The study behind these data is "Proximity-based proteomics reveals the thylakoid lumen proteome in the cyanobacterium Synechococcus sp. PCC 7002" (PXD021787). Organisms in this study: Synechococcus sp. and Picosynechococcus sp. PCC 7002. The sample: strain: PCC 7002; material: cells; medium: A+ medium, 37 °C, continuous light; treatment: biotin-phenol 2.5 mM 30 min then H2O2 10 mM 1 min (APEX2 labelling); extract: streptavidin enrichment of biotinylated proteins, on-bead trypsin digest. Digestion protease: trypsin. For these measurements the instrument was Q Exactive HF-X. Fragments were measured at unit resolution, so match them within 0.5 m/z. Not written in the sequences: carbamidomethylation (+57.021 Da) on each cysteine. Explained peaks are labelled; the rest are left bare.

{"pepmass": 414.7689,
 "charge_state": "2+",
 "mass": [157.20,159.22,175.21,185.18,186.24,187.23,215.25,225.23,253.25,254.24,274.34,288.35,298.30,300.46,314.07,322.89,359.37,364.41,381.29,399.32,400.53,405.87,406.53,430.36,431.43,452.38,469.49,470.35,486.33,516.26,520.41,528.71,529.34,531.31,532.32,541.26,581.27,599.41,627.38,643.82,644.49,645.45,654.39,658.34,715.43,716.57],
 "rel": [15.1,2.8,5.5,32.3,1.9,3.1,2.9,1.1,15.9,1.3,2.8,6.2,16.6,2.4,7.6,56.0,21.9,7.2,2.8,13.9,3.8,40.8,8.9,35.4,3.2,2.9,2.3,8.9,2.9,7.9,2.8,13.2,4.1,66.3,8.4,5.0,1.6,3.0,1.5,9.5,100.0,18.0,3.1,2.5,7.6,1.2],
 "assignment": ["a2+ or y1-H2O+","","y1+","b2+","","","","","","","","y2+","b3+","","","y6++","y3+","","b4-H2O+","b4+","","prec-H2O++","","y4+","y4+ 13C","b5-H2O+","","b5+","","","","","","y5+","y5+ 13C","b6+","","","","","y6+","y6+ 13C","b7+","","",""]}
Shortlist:
1. ALITAAIR 0.99
Mods: none; Chemical formula: C37H69N11O10; Calculated monoisotopic mass: 827.5229 Da; Cleavages seen: 6 of 7; Protein match: Lysine--tRNA ligase (lysS, A0ABT6EY66); Position in protein: 187-194; Observed mass: 827.523 Da; Residues whose order the peaks leave open: A1-L2